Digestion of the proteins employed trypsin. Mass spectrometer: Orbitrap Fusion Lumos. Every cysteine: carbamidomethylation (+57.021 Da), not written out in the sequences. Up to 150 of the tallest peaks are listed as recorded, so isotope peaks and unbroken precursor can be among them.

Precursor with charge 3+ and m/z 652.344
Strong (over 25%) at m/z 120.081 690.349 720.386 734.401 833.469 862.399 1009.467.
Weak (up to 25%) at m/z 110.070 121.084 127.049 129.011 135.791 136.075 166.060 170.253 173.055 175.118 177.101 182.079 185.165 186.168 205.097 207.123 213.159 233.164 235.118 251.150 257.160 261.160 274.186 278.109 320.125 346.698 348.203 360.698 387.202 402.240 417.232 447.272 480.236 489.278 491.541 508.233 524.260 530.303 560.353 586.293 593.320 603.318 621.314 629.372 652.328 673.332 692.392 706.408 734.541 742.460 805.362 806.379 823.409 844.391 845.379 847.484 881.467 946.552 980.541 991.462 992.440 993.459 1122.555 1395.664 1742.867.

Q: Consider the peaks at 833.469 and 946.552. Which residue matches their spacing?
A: The gap comes to 113.083. The residue that fits is leucine or isoleucine (L/I), residue mass 113.084.

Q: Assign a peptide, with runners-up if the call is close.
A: LVPHLCILFGDSNSQVR 99%

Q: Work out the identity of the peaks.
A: 110.07: Imm-H; 120.08: Imm-F; 121.08: Imm-F isotope; 173.06: int GD; 175.12: y1; 177.10: int FG-CO; 185.17: a2; 186.17: a2 isotope; 205.10: int FG; 207.12: int PH-CO; 213.16: b2; 233.16: int LF-CO; 235.12: int PH; 251.15: int HL; 257.16: y2-NH3; 261.16: int LF; 274.19: y2; 320.13: int FGD; 348.20: int PHL; 360.70: b6++; 402.24: y3; 417.23: b7++; 447.27: b4; 489.28: y4; 508.23: int PHLC; 524.26: int HLCI; 560.35: b5; 586.29: y5-NH3; 603.32: y5; 621.31: int PHLCI; 673.33: y6-NH3; 690.35: y6; 692.39: a6; 720.39: b6; 734.40: int PHLCIL; 823.41: y14++; 833.47: b7; 844.39: y8-H2O; 845.38: y8-NH3; 862.40: y8; 946.55: b8; 991.46: y9-H2O; 992.44: y9-NH3; 1009.47: y9; 1122.56: y10; 1395.66: y12; 1742.87: y15

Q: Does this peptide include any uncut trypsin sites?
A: Missed cleavages: none.

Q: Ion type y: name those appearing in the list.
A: y1, y2, y3, y4, y5, y6, y8, y9, y10, y12, y14 and y15.

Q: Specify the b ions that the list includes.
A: b2, b4, b5, b6, b7 and b8.